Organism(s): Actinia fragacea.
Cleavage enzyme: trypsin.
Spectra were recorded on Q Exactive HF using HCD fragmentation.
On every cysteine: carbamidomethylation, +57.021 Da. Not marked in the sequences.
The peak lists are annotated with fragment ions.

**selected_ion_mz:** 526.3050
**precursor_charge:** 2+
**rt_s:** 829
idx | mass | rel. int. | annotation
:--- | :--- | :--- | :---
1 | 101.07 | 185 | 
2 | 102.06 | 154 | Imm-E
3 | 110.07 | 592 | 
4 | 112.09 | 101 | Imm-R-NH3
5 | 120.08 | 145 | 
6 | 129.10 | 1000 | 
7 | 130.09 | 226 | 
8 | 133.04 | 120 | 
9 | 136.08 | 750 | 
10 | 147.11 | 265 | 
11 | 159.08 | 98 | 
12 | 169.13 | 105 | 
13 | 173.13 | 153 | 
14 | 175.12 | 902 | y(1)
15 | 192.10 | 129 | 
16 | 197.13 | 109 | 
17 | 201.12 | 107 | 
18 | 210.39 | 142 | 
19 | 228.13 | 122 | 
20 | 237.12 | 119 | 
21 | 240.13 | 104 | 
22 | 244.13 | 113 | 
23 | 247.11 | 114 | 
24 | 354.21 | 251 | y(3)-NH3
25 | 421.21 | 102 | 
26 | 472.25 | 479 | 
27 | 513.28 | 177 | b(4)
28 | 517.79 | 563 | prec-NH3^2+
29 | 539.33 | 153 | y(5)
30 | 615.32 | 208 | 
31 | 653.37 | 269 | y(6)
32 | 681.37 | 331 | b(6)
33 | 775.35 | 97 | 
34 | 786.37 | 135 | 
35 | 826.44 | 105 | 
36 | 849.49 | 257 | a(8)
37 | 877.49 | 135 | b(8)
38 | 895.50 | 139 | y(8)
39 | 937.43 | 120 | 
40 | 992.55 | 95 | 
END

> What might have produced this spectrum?
* RLENPAPVR (near certain, 99%)

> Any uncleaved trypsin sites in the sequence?
Yes: after R1 (1 in all).

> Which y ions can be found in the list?
y1, y5, y6 and y8.

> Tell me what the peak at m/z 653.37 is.
m/z: 653.37 | Ion: y(6) | Description: the last 6 residues (NPAPVR), charge 1+